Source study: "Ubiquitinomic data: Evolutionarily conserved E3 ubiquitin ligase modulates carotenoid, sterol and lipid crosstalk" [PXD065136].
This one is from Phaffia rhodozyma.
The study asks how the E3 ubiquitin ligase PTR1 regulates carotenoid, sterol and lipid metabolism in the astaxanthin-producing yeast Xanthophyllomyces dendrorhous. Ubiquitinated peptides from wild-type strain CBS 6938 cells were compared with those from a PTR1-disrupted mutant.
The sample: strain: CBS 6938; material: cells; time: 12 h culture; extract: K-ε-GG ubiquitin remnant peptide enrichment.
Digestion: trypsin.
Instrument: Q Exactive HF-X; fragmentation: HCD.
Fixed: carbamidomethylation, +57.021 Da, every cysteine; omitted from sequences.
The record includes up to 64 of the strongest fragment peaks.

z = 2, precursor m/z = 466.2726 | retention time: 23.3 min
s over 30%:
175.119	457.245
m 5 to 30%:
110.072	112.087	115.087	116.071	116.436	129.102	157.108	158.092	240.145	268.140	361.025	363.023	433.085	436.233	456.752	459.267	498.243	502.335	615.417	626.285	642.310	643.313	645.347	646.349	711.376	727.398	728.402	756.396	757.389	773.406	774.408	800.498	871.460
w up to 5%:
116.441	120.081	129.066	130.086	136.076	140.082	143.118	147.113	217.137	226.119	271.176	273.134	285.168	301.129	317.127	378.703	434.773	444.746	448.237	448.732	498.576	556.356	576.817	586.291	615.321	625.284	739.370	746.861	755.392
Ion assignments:
- 129.102: y(1)-H2O
- 130.086: y(1)-NH3
- 147.113: y(1)
- 317.127: b(3)
- 502.335: y(3)
- 615.417: y(4)
- 800.498: y(6)
Candidate sequences:
- MGQLK[GG]IK - tentative
Neutral mass: 930.531 Da